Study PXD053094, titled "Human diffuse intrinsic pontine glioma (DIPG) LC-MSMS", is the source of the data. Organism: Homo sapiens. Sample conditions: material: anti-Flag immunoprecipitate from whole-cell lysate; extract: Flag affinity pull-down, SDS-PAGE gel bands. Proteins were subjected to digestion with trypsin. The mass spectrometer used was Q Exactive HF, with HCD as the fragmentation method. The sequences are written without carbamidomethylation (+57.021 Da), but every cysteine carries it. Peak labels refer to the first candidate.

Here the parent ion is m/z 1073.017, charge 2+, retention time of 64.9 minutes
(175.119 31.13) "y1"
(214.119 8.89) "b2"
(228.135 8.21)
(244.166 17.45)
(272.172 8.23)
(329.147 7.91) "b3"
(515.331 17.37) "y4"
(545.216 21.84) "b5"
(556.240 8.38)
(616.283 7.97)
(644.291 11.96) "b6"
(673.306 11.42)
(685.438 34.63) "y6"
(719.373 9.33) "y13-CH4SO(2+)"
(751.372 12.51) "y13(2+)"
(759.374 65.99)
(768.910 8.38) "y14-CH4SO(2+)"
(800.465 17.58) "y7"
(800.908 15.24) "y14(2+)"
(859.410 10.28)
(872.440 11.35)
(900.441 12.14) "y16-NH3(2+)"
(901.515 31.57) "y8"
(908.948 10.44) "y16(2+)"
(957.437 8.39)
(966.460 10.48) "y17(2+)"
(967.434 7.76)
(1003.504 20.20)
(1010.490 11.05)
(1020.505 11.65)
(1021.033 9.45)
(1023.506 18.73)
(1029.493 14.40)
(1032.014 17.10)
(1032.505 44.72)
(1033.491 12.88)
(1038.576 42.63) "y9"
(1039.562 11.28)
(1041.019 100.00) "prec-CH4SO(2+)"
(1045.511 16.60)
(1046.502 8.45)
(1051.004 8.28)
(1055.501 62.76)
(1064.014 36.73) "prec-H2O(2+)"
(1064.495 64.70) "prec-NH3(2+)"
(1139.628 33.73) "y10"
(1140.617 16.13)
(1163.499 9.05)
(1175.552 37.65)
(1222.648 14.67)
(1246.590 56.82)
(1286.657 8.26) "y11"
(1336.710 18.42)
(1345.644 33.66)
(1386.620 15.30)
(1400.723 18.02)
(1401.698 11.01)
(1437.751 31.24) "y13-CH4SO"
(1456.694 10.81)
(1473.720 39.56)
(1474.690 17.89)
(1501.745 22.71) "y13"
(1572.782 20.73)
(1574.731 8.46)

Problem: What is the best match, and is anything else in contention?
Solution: VNDTDVTNM[Oxidation]THTDAVNLLR (confidence 99%)

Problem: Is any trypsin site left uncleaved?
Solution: No missed sites.

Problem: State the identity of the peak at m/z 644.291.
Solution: The signal at m/z 644.291 is annotated b6: the first 6 residues (VNDTDV), charge 1+.

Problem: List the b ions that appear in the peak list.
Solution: b2, b3, b5 and b6.